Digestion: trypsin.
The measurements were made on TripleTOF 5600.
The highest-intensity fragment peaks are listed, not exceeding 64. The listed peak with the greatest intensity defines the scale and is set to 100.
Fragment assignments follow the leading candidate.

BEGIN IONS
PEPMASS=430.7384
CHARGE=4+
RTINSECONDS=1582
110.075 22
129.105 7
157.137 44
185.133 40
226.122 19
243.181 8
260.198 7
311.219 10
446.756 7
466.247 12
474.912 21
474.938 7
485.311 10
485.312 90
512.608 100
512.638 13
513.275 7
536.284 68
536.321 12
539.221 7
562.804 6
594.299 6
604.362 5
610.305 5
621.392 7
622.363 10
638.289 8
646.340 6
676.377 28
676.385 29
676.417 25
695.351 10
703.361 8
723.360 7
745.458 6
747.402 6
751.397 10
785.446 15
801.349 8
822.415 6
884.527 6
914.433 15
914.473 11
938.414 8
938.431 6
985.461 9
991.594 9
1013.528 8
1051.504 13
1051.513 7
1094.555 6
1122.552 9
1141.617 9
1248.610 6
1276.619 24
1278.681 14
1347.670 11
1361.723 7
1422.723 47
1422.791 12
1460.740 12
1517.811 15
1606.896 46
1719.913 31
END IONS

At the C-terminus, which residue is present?
K, lysine.

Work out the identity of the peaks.
H immonium (110.075), y1-H2O (129.105), a2 (157.137), b2 (185.133), internal-PGA (226.122), y2-NH3 (243.181), y2 (260.198), y13+++ (474.912), y5 (485.311), y14+++ (512.608), y15+++ (536.284), y10-NH3++ (562.804), y6 (622.363), b13++ (695.351), y13-NH3++ (703.361), y7 (785.446), y8 (884.527), y9 (1013.528), y10 (1141.617), y11 (1278.681), y12-H2O (1347.670), y13 (1422.723), b14 (1460.740), y14-H2O (1517.811), y15 (1606.896), precursor (1719.913)

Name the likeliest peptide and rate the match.
IALGSHQEVYHPGALK (prob. 99%)